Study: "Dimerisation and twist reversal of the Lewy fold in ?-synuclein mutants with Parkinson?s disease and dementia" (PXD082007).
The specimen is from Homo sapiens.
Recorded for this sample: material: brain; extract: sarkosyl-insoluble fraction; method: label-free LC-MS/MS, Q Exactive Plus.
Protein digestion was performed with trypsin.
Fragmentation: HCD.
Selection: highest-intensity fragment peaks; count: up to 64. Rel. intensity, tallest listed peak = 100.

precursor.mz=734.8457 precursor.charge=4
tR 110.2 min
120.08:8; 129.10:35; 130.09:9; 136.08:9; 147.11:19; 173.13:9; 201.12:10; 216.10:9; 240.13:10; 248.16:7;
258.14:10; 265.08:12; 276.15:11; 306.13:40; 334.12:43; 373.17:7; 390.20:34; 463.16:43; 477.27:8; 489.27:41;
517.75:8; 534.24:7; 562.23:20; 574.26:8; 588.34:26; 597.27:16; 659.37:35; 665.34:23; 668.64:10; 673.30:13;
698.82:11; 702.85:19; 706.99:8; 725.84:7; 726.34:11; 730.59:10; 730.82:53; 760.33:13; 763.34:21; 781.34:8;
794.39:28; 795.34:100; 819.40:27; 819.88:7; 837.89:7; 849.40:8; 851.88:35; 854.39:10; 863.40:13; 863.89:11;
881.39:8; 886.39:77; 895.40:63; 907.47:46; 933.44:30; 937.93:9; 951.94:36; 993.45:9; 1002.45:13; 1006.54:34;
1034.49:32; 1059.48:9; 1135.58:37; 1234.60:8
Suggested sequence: (+42.01)-AGRSM(+15.99)QAARC(+57.02)PTDELSLTNC(+57.02)AVVNEK
Probability: 99%
Competing matches: nothing close
Molecular formula: C117H198N38O44S3
Bonds covered: 16 of 25
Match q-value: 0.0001
Annotation: y1-H2O at 129.10, y1-NH3 at 130.09, y1 at 147.11, int. LS-CO at 173.13, int. LS at 201.12, int. TN at 216.10, y2-H2O at 258.14, y2 at 276.15, y3-NH3 at 373.17, y3 at 390.20, y4 at 489.27, y9(2+) at 517.75, b10(2+) at 574.26, y5 at 588.34, b16(3+) at 597.27, y6 at 659.37, y12-H2O(2+) at 665.34, b18(3+) at 668.64, b12(2+) at 673.30, y19(3+) at 726.34, p-NH3(4+) at 730.59, b13(2+) at 730.82, b7 at 760.33, b14(2+) at 795.34, y7 at 819.40, y15-H2O(2+) at 837.89, b15(2+) at 851.88, b16-H2O(2+) at 886.39, b16(2+) at 895.40, y8 at 933.44, b17(2+) at 951.94, b18-H2O(2+) at 993.45, b18(2+) at 1002.45, y9 at 1034.49, b19(2+) at 1059.48, y11 at 1234.60
Apparently also in the isolation window: M(+15.99)WEVLESTTQTK [z=2] - y2 at 248.16, b2 at 334.12, b3 at 463.16, y4 at 477.27, b4 at 562.23, y7 at 794.39, y8 at 907.47, y9 at 1006.54, y10 at 1135.58